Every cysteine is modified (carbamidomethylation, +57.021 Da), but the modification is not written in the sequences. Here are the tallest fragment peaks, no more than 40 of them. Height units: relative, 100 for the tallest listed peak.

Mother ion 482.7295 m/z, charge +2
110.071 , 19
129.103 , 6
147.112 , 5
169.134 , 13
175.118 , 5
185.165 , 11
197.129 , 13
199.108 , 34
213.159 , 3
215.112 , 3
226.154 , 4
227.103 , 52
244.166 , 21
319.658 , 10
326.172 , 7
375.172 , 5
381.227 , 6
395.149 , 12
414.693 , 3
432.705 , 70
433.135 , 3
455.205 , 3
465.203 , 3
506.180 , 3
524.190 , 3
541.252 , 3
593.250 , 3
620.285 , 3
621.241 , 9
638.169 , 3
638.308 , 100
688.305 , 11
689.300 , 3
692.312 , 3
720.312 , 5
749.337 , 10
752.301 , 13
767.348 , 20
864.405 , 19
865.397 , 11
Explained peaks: 175.118 (y1), 752.301 (y6), 865.397 (y7), 213.159 (b2), 688.305 (y6-64), 185.165 (a2)
Peptide: VLSM[Oxidation]DNNR 0.45

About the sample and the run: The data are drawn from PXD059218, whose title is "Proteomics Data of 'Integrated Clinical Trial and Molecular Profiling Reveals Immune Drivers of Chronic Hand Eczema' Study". Species sampled: Homo sapiens. Sample details: material: skin. The protein sample was treated with trypsin for digestion. Instrument: Orbitrap Exploris 480, HCD.